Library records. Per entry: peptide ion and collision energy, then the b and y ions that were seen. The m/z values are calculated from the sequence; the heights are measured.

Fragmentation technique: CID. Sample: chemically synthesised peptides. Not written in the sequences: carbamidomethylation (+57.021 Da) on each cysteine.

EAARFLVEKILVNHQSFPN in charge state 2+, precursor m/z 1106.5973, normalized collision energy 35
(377.182,1) [y3]
(428.225,1) [b4]
(575.294,2) [b5]
(579.338,2) [b10++]
(592.273,4) [y5]
(688.378,4) [b6]
(713.378,4) [y12++]
(729.331,6) [y6]
(742.435,1) [b13++]
(787.446,9) [b7]
(810.965,5) [b14++]
(819.454,2) [y14++]
(843.374,18) [y7]
(874.994,21) [b15++]
(892.988,1) [y15++]
(916.489,21) [b8]
(918.510,13) [b16++]
(942.443,10) [y8]
(971.039,3) [y16++]
(992.044,100) [b17++]
(1006.557,2) [y17++]
(1040.571,17) [b18++]
(1042.076,10) [y18++]
(1044.584,14) [b9]
(1055.527,14) [y9]
(1157.668,22) [b10]
(1168.611,5) [y10]
(1270.752,14) [b11]
(1296.706,8) [y11]
(1369.820,42) [b12]
(1425.749,3) [y12]
(1483.863,14) [b13]
(1524.817,3) [y13]
(1620.922,6) [b14]

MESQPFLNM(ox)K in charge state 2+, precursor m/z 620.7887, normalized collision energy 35
(261.090,22) [b2]
(294.148,2) [y2]
(348.122,8) [b3]
(383.202,2) [y6++]
(408.191,18) [y3]
(447.231,2) [y7++]
(476.181,20) [b4]
(490.747,8) [y8++]
(521.275,14) [y4]
(555.268,4) [y9++]
(573.234,2) [b5]
(668.344,3) [y5]
(720.302,4) [b6]
(765.396,100) [y6]
(833.386,10) [b7]
(893.455,7) [y7]
(947.429,2) [b8]
(980.487,39) [y8]
(1094.464,3) [b9]
(1109.530,3) [y9]

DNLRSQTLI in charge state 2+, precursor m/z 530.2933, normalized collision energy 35
(230.077,4) [b2]
(245.186,8) [y2]
(343.161,3) [b3]
(346.234,3) [y3]
(357.680,1) [b6++]
(408.204,6) [b7++]
(415.758,1) [y7++]
(464.746,100) [b8++]
(472.780,2) [y8++]
(474.292,3) [y4]
(499.262,12) [b4]
(561.324,4) [y5]
(586.294,4) [b5]
(714.353,14) [b6]
(717.425,7) [y6]
(815.401,25) [b7]
(830.509,4) [y7]
(928.485,22) [b8]

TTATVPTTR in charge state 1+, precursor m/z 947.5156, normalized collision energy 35
(276.167,7) [y2]
(375.187,14) [b4]
(474.267,100) [y4]
(573.336,43) [y5]
(674.383,16) [y6]
(745.420,30) [y7]
(846.468,16) [y8]